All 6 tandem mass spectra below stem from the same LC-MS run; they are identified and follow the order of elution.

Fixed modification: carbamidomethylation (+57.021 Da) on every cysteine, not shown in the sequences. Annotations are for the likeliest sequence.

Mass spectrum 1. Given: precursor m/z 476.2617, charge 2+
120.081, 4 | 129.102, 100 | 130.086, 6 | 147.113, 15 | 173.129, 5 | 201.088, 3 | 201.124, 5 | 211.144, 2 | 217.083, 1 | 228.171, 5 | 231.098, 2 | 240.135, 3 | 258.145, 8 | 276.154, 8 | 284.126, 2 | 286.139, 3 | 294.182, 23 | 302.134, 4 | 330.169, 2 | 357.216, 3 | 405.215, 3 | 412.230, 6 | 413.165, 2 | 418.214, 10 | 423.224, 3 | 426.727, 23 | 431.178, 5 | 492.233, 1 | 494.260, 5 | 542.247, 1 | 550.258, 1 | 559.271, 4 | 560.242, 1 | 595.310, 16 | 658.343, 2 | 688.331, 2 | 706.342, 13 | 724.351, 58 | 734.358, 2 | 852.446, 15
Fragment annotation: {"y1 +K": 147.113, "y2 +F": 294.182, "y3 +E": 423.224, "y4 +A": 494.260, "y5 +T": 595.310, "y6 +E": 724.351, "y7 +K": 852.446, "y7^2+": 426.727, "b2 +VK": 228.171, "b3 +E": 357.216, "b6 +TAE": 658.343, "y1-H2O": 129.102, "y1-NH3": 130.086, "y3-H2O": 405.215, "y6-H2O": 706.342, "y7-NH3^2+": 418.214, "b2-NH3": 211.144, "int AE": 201.088, "int ET": 231.098, "int KE-H2O": 240.135, "int KE": 258.145, "int ETA-H2O": 284.126, "int ETA": 302.134, "int ETAE": 431.178, "Imm-F": 120.081}
Best match: VKETAEFK (0.99)

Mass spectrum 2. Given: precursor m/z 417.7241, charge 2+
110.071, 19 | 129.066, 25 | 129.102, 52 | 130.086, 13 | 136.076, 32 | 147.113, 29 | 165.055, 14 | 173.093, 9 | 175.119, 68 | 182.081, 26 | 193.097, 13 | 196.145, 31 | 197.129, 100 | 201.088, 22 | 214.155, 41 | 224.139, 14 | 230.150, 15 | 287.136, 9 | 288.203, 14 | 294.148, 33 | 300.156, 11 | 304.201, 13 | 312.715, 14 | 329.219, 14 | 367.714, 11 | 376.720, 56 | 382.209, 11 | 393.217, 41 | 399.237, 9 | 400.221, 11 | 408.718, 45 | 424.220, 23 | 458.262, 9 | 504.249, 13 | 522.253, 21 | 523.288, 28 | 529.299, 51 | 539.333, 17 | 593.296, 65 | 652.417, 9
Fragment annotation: {"y1 +K": 147.113, "y2 +M(+15.99)": 294.148, "y3 +V": 393.217, "y5 +AE": 593.296, "y1-H2O": 129.102, "y1-NH3": 130.086, "y2-CH4SO": 230.150, "y3-CH4SO": 329.219, "y4-CH4SO": 458.262, "y4-H2O": 504.249, "y5-CH4SO": 529.299, "b2-H2O": 224.139, "b4-H2O": 424.220, "b5-H2O": 523.288, "a2": 214.155, "precursor-H2O^2+": 408.718, "int AEV": 300.156}
Best match: QIAEVM(+15.99)K (0.95)

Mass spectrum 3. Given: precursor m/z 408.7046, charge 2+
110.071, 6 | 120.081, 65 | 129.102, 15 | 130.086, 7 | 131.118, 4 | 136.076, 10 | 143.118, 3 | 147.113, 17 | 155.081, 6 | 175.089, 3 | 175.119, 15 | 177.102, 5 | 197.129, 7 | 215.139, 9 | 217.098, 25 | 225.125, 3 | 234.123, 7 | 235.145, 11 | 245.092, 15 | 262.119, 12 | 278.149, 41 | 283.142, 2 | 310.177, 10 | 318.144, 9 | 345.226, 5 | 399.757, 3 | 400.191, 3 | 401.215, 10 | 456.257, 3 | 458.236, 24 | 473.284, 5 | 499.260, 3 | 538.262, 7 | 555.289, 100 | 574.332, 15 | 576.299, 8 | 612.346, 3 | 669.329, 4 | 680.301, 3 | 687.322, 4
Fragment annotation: {"y1 +R": 175.119, "y3 +PE": 401.215, "y4 +G": 458.236, "y5 +P": 555.289, "y5^2+": 278.149, "y6 +N": 669.329, "b2 +FN": 262.119, "y5-NH3": 538.262, "b2-NH3": 245.092, "a2": 234.123, "precursor-NH3^2+": 400.191, "int PG": 155.081, "Imm-F": 120.081}
Best match: FNPGPER (0.85); or none of these (0.15)

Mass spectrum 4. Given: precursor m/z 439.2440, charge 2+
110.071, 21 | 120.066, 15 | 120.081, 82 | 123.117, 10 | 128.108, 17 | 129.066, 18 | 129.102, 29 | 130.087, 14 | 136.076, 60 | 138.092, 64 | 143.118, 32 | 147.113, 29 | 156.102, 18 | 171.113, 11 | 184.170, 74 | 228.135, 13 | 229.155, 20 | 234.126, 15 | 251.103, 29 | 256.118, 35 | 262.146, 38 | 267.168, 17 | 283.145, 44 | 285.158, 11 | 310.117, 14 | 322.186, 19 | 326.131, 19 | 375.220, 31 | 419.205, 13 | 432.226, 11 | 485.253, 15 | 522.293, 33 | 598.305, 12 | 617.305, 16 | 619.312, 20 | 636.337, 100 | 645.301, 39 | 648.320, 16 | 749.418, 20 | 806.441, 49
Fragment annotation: {"y1 +K": 147.113, "y3 +ID": 375.220, "y4 +F": 522.293, "y5 +N": 636.337, "y6 +I": 749.418, "y7 +G": 806.441, "b2 +AG": 129.066, "y1-H2O": 129.102, "y1-NH3": 130.087, "y5-NH3": 619.312, "b5-H2O": 485.253, "int GIN": 285.158, "int GINF": 432.226, "Imm-F": 120.081}
Best match: AGINFIDK (0.98)

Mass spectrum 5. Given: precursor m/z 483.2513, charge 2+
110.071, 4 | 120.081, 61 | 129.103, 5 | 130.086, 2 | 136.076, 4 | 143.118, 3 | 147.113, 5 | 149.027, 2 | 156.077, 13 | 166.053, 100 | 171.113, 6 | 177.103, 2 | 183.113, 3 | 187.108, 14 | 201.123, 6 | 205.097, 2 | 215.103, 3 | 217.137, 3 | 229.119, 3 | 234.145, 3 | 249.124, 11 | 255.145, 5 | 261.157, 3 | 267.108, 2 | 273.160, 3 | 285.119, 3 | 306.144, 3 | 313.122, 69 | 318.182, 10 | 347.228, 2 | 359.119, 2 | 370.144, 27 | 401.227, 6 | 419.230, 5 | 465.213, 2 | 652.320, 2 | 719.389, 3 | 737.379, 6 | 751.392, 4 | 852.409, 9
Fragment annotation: {"y1 +K": 147.113, "y2 +S": 234.145, "y3 +L": 347.228, "y6 +ENF": 737.379, "y7 +D": 852.409, "b2 +LD": 229.119, "y1-H2O": 129.103, "y1-NH3": 130.086, "a2": 201.123, "int DEN": 359.119, "Imm-F": 120.081}
Best match: LDENFLSK (0.85); or none of these (0.15)

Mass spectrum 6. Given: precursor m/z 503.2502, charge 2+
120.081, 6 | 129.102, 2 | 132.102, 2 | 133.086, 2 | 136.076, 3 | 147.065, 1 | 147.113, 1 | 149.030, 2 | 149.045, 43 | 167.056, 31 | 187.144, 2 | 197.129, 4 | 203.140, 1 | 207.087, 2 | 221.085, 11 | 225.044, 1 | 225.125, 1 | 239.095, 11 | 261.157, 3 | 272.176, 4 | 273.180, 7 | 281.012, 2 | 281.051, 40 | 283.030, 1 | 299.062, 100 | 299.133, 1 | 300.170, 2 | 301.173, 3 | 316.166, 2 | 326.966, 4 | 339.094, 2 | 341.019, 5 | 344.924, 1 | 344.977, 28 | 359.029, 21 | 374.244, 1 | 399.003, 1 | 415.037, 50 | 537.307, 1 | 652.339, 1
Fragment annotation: {"y1 +K": 147.113, "y2 +N": 261.157, "y3 +L": 374.244, "y4 +Y": 537.307, "y5 +D": 652.339, "b2 +(-17.03)-QL": 225.125, "y1-H2O": 129.102, "a2": 197.129, "Imm-Y": 136.076}
Best match: (-17.03)-QLEDYLNK (0.85); or none of these (0.15)

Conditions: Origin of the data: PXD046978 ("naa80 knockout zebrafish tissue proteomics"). Sample from Danio rerio. The sample: material: gut; genotype: wild type. Proteolysis: trypsin. Spectra were recorded on Orbitrap Exploris 480 using HCD fragmentation.